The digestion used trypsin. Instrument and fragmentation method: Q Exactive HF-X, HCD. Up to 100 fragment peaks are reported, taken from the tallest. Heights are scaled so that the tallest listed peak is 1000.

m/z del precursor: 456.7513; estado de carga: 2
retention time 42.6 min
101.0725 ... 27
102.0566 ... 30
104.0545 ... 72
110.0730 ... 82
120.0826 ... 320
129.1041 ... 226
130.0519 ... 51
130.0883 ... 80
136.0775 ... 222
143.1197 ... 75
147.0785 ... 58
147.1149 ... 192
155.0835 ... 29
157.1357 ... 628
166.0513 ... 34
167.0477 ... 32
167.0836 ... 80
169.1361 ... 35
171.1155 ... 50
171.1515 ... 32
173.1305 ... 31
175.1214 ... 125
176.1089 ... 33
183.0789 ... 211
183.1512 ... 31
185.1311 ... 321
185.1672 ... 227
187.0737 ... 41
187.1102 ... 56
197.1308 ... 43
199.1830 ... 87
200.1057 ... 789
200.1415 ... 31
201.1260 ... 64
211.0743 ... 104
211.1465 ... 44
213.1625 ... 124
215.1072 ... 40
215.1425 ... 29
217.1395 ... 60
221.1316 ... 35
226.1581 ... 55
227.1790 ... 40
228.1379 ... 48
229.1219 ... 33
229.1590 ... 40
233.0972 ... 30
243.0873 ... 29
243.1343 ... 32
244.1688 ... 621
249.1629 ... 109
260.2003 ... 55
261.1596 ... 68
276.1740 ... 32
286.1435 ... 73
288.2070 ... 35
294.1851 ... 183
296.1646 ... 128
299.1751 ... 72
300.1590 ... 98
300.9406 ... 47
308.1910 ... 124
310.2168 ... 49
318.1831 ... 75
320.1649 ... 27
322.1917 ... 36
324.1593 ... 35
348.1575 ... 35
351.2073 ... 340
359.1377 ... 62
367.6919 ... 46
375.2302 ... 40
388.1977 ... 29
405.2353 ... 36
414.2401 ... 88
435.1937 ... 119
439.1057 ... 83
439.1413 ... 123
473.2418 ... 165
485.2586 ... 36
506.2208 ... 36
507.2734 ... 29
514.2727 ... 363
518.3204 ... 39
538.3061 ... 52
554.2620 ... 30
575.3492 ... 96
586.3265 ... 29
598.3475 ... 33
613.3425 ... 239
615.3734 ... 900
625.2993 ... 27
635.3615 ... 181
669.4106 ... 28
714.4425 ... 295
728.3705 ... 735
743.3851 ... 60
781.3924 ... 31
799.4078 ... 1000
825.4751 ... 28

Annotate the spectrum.
147.1149 → y1+
294.1851 → y2+
351.2073 → y3+
514.2727 → y4+
613.3425 → y5+
728.3705 → y6+
799.4078 → y7+
185.1311 → b2+
300.1590 → b3+
129.1041 → y1-H2O+
130.0883 → y1-NH3+
276.1740 → y2-H2O+
781.3924 → y7-H2O+
157.1357 → a2+
286.1435 → int ADV
320.1649 → int VYG
435.1937 → int DVYG
120.0826 → imm(F)
136.0775 → imm(Y)

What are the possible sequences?
IADVYGFK
Match confidence: 99%

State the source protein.
Cof-type HAD-IIB family hydrolase (RAK27_17355, A0AAW9K3S6, Carnobacterium maltaromaticum), residues 202 to 209.

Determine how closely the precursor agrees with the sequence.
theoretical_mz=456.7449; error=+14.0 ppm.